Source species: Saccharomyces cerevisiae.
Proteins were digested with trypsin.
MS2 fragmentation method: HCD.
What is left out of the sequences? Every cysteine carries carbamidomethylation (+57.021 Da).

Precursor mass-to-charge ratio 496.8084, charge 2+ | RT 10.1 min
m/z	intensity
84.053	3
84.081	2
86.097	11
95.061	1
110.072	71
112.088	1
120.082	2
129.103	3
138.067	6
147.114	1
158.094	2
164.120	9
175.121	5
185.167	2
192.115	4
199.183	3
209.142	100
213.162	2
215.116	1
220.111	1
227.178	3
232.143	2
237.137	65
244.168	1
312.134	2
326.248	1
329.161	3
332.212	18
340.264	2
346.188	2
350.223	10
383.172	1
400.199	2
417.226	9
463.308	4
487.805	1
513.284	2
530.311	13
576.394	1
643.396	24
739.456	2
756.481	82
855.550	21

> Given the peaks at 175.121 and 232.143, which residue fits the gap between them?
For a gap of 57.022, the match is glycine (G), with residue mass 57.021.

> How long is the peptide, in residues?
Number of residues: 9.

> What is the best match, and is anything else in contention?
1. HVILLANGR (99%)

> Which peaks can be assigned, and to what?
209.14 = a2 | 756.48 = y7 | 110.07 = imm. H | 237.14 = b2 | 643.40 = y6 | 855.55 = y8 | 332.21 = b3-18 | 530.31 = y5 | 86.10 = imm. L/I | 350.22 = b3 | 417.23 = y4 | 175.12 = y1 | 463.31 = b4 | 329.16 = y3-17 | 227.18 = int. IL | 199.18 = int. IL-28 | 346.19 = y3 | 158.09 = y1-17 | 185.17 = int. VI-28 | 400.20 = y4-17 | 213.16 = int. VI | 513.28 = y5-17 | 340.26 = int. ILL | 232.14 = y2 | 739.46 = y7-17 | 215.12 = y2-17 | 326.25 = int. VIL | 487.81 = parent-18^2 | 576.39 = b5 | 112.09 = imm. R-17